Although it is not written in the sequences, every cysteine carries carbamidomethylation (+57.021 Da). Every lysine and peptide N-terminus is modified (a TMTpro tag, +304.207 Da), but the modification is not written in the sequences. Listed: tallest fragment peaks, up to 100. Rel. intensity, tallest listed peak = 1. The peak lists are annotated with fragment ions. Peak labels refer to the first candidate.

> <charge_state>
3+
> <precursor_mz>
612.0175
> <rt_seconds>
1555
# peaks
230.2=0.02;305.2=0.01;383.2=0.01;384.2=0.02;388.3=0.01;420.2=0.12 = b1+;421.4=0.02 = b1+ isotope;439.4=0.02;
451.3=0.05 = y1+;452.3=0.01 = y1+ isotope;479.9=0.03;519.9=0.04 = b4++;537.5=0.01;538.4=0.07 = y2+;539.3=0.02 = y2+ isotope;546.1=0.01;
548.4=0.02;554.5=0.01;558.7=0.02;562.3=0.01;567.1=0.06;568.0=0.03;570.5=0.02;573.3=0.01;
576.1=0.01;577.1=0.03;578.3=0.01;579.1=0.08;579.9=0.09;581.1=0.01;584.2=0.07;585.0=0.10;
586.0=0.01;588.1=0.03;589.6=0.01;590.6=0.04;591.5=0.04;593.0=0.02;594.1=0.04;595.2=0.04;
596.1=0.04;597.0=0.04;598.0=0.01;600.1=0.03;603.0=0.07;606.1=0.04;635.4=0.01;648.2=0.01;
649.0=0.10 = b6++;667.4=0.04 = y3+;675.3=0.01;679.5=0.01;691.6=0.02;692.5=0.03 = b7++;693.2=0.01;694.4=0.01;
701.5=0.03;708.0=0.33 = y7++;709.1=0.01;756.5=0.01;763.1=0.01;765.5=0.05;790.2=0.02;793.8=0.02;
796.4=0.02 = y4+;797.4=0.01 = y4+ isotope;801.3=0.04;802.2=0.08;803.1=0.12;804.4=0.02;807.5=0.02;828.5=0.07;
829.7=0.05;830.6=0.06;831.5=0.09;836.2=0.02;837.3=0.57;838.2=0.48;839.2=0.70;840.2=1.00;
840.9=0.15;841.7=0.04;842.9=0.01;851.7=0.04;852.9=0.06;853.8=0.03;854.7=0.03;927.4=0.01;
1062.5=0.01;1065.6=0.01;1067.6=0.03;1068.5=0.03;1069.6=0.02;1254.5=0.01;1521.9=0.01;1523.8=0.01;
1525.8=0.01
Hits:
  DGEKEESK, 0.90
Chemical formula: C60[13C]21H135N13[15N]6O27; Monoisotopic mass: 1833.0301 Da; Error: +0.3 ppm; Matched intensity: 14%; Bonds covered: 5 of 7; Source protein: Translocation protein SEC62 (SEC62, Q99442); Taxon: Homo sapiens; Precursor neutral mass: 1833.031 Da

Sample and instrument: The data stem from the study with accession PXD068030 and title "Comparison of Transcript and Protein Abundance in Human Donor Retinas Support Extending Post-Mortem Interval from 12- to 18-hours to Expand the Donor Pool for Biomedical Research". The material is from Homo sapiens. Experimental condition: material: retina (macular punch inferior to fovea); mixed in multiplex: post-mortem interval 12 h and 18 h, 7 donors; fraction: high pH fraction 21% acetonitrile. Protease used: trypsin. The mass spectrometer used was Orbitrap Eclipse, with CID as the fragmentation method. Fragments were measured at unit resolution, so match them within 0.5 m/z.